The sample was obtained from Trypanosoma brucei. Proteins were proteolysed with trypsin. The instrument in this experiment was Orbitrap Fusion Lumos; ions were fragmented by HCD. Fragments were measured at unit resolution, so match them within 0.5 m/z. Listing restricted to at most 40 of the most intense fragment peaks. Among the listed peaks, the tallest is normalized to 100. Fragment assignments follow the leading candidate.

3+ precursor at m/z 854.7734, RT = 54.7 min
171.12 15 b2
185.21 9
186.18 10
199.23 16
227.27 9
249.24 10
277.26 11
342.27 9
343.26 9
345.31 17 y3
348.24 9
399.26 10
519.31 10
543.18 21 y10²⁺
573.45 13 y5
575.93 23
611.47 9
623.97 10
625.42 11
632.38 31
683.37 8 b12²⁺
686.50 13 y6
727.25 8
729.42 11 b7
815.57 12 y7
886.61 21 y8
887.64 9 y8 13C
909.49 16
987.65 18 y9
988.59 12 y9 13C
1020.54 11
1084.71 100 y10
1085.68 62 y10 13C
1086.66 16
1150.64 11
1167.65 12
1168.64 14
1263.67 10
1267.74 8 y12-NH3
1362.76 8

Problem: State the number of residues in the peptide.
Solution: Residue count: 23.

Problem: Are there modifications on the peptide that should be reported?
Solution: No modifications to list.

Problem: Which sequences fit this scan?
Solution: AVGKDEEKEEYSIPTAEILDAVR
Confidence: high

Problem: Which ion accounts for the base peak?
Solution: The m/z 1084.71 peak is y10, meaning the last 10 residues (PTAEILDAVR), charge 1+.

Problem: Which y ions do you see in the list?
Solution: y3, y5, y6, y7, y8, y9 and y10.

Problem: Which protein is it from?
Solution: Uncharacterized protein (Tb08.10K10.780, Q57YR1), residues 47 to 69.

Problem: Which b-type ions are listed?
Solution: b2, b7 and b12.